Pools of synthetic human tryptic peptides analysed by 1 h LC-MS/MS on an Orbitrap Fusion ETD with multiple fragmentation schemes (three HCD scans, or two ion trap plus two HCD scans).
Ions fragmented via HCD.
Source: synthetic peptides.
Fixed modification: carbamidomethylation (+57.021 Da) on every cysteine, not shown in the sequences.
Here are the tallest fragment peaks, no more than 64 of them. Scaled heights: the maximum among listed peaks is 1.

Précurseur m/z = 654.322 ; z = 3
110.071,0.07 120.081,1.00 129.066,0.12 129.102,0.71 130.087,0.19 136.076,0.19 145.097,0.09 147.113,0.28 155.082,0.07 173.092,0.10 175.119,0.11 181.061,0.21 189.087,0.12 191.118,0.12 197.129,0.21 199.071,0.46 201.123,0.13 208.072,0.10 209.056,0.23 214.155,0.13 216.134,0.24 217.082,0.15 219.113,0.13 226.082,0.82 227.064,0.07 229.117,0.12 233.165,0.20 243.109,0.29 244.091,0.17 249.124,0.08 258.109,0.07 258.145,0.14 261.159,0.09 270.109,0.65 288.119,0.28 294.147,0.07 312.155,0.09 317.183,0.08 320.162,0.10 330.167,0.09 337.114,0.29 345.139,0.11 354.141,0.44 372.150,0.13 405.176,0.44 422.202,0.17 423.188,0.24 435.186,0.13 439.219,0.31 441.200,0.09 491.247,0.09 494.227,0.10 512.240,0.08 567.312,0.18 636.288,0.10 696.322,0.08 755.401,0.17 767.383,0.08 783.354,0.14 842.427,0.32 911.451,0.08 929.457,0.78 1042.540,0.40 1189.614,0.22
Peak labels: imm F at 120.08 | y1-H2O+ at 129.10 | y1-NH3+ at 130.09 | imm Y at 136.08 | TA-CO internal at 145.10 | y1+ at 147.11 | TA-H2O internal at 155.08 | TA internal at 173.09 | ST internal at 189.09 | AF-CO internal at 191.12 | DT-H2O internal at 199.07 | LS internal at 201.12 | SK internal at 216.13 | DT internal at 217.08 | AF internal at 219.11 | b2-H2O+ at 226.08 | b2-NH3+ at 227.06 | ID internal at 229.12 | FL-CO internal at 233.17 | NQ internal at 243.11 | b2+ at 244.09 | y2-H2O+ at 258.15 | FL internal at 261.16 | DTA-H2O internal at 270.11 | DTA internal at 288.12 | IDT-H2O internal at 312.16 | TSK internal at 317.18 | TAF internal at 320.16 | IDT internal at 330.17 | b3-H2O+ at 354.14 | b3+ at 372.15 | DTAF internal at 435.19 | y3+ at 439.22 | y4+ at 567.31 | y6+ at 755.40 | y7+ at 842.43 | y8-H2O+ at 911.45 | y8+ at 929.46 | y9+ at 1042.54 | y10+ at 1189.61
Peptide candidates:
1. ENQIDTAFLSSTSKYEK | 99%
Chemical formula: C85H133N21O32; Calculated monoisotopic mass: 1959.9426 Da; Explained intensity: 75%; Cleavages seen: 10 of 16